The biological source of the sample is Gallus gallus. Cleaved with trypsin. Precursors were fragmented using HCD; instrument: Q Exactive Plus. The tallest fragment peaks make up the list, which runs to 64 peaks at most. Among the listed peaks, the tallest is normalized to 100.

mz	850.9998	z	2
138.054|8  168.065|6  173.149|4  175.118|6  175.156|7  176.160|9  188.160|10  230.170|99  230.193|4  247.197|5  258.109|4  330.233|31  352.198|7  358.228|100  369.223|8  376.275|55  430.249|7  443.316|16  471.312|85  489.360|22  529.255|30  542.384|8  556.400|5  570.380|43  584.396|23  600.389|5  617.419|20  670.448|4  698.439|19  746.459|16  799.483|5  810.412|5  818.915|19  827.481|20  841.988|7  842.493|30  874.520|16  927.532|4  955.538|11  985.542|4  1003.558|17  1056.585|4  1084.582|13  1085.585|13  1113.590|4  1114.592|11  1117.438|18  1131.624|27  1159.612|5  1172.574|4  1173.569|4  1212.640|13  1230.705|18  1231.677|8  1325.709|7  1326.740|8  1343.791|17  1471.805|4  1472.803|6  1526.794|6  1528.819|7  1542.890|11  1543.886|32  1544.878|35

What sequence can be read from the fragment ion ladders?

Precursor record: m/z 850.9998 | charge 2+ | neutral mass 1699.985 Da.

y ions in order from the C-terminus, measured from water plus a proton (19.018):
y1 376.275: +357.257 = K(+229.16)
y2 489.360: +113.085 = L/I
y3 617.419: +128.059 = Q
y4 746.459: +129.040 = E
y5 874.520: +128.061 = Q
y6 1003.558: +129.038 = E
y7 1131.624: +128.066 = Q
From the end of the y ladder to the whole peptide (MH+): 569.37 = residues not identified by this step

b series, read from the N-terminus, starting from a proton (1.007):
b1 358.228: +357.221 = Q with the terminal +229.16
b2 471.312: +113.084 = L/I
b3 570.380: +99.068 = V
b4 698.439: +128.059 = Q
b5 827.481: +129.042 = E
b6 955.538: +128.057 = Q
b7 1084.582: +129.044 = E
b8 1212.640: +128.058 = Q
From the last b ion to the whole peptide (MH+ - H2O): 470.34 = a gap consistent with K(+229.16) + L/I

The match is [TMT6plex]-QLVQEQEQLK[TMT6plex] (calculated mass 1699.987 Da). Telling L from I takes more than these masses.

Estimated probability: 0.99
Ions assigned: b1+ 358.228 | tag ion 230.170 | b2+ 471.312 | y1+ 376.275 | b3+ 570.380 | a1+ 330.233 | precursor-NH3++ 842.493 | y7+ 1131.624 | y2+ 489.360 | b5+ 827.481 | y3+ 617.419 | b4+ 698.439 | y6+ 1003.558 | y4+ 746.459 | y5+ 874.520 | a2+ 443.316 | b7+ M+1 1085.585 | b8+ 1212.640 | b7+ 1084.582 | y7-NH3+ 1114.592 | b6+ 955.538 | a3+ 542.384 | y9-NH3+ 1326.740 | precursor-H2O++ 841.988 | y3-NH3+ 600.389 | a5+ 799.483 | y6-H2O+ 985.542 | a4+ 670.448 | int QE 258.109 | a7+ 1056.585